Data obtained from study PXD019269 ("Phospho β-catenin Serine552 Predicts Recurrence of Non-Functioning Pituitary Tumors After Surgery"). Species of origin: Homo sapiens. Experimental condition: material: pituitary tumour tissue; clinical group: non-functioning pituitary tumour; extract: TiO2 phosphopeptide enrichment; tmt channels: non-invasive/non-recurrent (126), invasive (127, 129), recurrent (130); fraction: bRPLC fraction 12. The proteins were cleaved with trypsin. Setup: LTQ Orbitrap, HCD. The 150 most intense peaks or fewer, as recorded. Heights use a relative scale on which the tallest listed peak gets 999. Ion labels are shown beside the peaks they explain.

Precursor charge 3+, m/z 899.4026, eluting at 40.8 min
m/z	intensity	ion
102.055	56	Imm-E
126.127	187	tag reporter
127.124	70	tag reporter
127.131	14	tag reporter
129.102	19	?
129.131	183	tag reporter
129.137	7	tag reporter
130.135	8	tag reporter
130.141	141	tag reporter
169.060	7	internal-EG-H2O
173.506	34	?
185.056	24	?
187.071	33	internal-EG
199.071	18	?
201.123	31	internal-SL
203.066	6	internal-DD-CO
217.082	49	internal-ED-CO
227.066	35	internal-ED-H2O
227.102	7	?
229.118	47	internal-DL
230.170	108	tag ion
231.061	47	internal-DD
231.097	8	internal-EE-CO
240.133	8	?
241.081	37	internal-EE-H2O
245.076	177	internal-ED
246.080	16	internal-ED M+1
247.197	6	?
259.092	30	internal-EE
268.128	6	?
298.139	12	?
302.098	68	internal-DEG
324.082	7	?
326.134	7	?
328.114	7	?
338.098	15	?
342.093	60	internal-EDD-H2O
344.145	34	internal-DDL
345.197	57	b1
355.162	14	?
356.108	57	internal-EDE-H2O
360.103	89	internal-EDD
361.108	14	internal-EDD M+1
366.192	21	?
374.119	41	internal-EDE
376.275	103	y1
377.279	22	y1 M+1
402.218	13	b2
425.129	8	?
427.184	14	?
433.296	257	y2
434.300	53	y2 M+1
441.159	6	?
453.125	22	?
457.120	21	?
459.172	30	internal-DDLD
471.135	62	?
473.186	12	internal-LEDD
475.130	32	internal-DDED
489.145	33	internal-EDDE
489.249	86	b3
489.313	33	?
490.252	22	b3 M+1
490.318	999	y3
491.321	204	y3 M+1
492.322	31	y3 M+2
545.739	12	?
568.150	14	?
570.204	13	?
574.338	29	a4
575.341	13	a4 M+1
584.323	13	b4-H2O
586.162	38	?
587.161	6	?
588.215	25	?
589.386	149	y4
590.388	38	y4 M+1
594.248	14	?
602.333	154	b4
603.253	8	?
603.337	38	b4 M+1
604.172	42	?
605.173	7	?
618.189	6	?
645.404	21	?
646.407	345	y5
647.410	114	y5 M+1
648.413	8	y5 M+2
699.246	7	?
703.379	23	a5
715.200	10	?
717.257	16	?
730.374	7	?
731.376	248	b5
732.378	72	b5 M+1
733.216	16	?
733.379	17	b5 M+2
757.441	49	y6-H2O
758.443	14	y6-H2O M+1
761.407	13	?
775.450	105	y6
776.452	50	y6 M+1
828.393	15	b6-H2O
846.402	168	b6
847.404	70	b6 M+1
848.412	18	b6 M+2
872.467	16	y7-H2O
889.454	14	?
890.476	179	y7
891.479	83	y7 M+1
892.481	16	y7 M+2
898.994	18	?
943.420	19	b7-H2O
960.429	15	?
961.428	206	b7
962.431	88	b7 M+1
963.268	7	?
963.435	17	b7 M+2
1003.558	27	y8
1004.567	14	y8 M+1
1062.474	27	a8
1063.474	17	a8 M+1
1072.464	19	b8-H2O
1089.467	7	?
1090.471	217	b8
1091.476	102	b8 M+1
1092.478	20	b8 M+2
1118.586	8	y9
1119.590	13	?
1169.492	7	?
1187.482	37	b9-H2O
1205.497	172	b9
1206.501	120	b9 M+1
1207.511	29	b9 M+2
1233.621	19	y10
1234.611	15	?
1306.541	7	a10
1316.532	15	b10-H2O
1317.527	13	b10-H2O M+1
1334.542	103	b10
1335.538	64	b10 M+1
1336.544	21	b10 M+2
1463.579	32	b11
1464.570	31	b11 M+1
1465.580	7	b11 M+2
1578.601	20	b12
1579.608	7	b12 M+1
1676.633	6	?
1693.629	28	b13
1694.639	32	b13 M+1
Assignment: (tmt)-DGSLEDDEDEEDDLDEGVGGK(tmt)
Probability: 99%
Competing matches: -
Theoretical neutral mass: 2695.1874 Da | Precursor mass error: -0.5 ppm | Matched intensity: 91% | Bond coverage: 20 of 20 | Precursor neutral mass: 2695.186 Da